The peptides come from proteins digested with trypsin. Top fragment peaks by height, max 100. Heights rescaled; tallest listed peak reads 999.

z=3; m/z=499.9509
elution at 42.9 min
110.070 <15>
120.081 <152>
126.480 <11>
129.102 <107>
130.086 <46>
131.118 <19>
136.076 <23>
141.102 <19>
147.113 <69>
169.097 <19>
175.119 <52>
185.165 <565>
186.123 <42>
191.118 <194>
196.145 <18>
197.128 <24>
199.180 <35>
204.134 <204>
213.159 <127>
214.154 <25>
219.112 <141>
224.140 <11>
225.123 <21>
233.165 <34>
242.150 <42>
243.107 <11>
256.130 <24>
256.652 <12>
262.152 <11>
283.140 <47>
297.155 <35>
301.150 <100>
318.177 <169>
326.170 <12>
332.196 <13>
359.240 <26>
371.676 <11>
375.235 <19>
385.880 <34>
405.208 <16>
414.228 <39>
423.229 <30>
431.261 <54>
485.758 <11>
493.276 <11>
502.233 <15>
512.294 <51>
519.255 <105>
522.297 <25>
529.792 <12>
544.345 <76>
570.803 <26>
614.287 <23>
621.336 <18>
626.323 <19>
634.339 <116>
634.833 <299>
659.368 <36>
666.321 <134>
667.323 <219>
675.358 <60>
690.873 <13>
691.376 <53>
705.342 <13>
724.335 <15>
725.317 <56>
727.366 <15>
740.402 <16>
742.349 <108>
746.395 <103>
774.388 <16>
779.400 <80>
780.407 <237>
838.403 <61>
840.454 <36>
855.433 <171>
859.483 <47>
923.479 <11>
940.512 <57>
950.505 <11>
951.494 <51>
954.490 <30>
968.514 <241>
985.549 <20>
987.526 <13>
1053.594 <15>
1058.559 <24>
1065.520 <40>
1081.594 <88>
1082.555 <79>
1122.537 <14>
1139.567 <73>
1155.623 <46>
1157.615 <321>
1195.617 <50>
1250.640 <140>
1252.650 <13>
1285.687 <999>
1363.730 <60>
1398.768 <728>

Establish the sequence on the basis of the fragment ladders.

Precursor (3+) at m/z 499.9509: neutral mass 1496.831 Da.

y ladder, read from the C-terminal end, beginning with water plus a proton (19.018):
y1 147.113: +128.095 = K
y2 204.134: +57.021 = G
y3 318.177: +114.043 = N
y4 431.261: +113.084 = L/I
y5 544.345: +113.084 = L/I
y6 659.368: +115.023 = D
y7 774.388: +115.020 = D
y 1157.615: +383.227 = an unread stretch
y 1285.687: +128.072 = Q
y 1398.768: +113.081 = L/I
The last y ion falls 99.07 short of MH+, which corresponds to V

b-ion ladder, read starting at the N-terminus, from a single proton (1.007):
b2 213.159: +212.152 = a gap that could be L/I + V
b 954.490: +741.331 = an unread stretch

So far the sequence reads VLQ[gap 383.227]DDLLNGK, with masses in place of the unread parts. Each L may be isoleucine.

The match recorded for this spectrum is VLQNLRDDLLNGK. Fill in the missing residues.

383.227 Da is NLR, whose residues add up to 383.228.
Its calculated mass is 1496.831 Da, and the precursor gives 1496.831.

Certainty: near certain, 99%
Fragment ions:
129.102 y1-H2O+
130.086 y1-NH3+
147.113 y1+
185.165 a2+
186.123 y2-H2O+
204.134 y2+
213.159 b2+
214.154 LQ-CO internal
242.150 LQ internal
243.107 QN internal
301.150 y3-NH3+
318.177 y3+
414.228 y4-NH3+
431.261 y4+
512.294 QNLR internal
522.297 y9++
544.345 y5+
570.803 y10-NH3++
634.339 y11-H2O++
634.833 y11-NH3++
659.368 y6+
690.873 y12-H2O++
691.376 y12-NH3++
774.388 y7+
954.490 b8+
1157.615 y10+
1285.687 y11+
1398.768 y12+